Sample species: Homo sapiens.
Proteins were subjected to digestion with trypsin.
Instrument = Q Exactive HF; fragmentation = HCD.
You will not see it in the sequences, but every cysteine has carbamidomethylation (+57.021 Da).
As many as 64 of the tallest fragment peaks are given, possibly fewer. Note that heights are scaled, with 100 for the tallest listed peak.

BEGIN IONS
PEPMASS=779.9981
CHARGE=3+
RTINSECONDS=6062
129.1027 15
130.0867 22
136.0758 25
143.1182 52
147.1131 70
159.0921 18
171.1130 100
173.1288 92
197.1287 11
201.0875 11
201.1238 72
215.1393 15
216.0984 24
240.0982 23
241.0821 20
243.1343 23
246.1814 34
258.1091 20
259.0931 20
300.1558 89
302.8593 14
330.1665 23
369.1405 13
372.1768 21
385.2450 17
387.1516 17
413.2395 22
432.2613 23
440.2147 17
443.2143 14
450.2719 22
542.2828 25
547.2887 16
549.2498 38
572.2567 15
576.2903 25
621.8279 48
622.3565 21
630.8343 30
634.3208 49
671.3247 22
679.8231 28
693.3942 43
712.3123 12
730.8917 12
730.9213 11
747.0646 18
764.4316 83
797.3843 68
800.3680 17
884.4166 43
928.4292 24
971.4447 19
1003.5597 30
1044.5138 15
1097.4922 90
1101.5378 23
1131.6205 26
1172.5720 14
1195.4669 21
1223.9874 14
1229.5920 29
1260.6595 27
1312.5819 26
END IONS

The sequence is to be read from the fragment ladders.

The precursor's neutral mass is 2336.972 Da, given m/z 779.9981 and charge 3+.

y ions read from the C-terminal end; the starting point is water plus a proton (19.018):
y1 147.1131: +128.0953 = K
y2 246.1814: +99.0683 = V
y3 432.2613: +186.0799 = W
y4 547.2887: +115.0274 = D
y5 634.3208: +87.0321 = S
y6 797.3843: +163.0635 = Y
y7 884.4166: +87.0323 = S
y8 971.4447: +87.0281 = S
y(n) 1195.4669: +224.0222 = a stretch of undetermined residues
From the final y ion to the whole peptide (MH+): 1142.51 = a stretch of undetermined residues

b ladder, read from the N-terminal end, beginning with a proton (1.007):
b2 171.1130: +170.1057 = possibly A + V, or G + L/I
b3 300.1558: +129.0428 = E
b4 413.2395: +113.0837 = L/I
b5 542.2828: +129.0433 = E
b6 671.3247: +129.0419 = E
b7 800.3680: +129.0433 = E
b8 928.4292: +128.0612 = Q

Across the two ladders, b 928.4292 to the complement of y 1195.4669: 215.09 = possibly N + T, or Q + S

Sequence with mass gaps: <gap 170.1057>ELEEEQ<gap 215.09><gap 224.0222>SSYSDWVK. Read L as L or I.

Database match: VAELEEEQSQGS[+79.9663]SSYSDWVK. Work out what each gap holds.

VA weighs 170.106, for the gap of 170.1057.
SQ weighs 215.091, for the gap of 215.09.
GS[+79.9663] weighs 224.020, for the gap of 224.0222.
Whole peptide: calculated 2336.969 Da, measured 2336.972.

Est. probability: 0.98
Ion assignments: 171.1130 b2 | 1097.4922 y10-H3PO4 | 300.1558 b3 | 147.1131 y1 | 797.3843 y6 | 143.1182 a2 | 634.3208 y5 | 884.4166 y7 | 549.2498 y10-H3PO4^2 | 246.1814 y2 | 1312.5819 y12-H3PO4 | 542.2828 b5 | 136.0758 immonium Y | 928.4292 b8 | 216.0984 int. QS | 240.0982 int. EQ-H2O | 243.1343 int. EL | 432.2613 y3 | 413.2395 b4 | 130.0867 y1-NH3 | 671.3247 b6 | 1195.4669 y10 | 372.1768 int. ELE | 258.1091 int. EQ | 241.0821 int. EE-H2O | 259.0931 int. EE | 971.4447 y8 | 159.0921 immonium W | 800.3680 b7 | 385.2450 a4 | 387.1516 int. EEQ | 547.2887 y4 | 215.1393 int. EL-CO | 129.1027 y1-H2O | 443.2143 int. AELE | 369.1405 int. EEQ-H2O | 201.0875 int. AE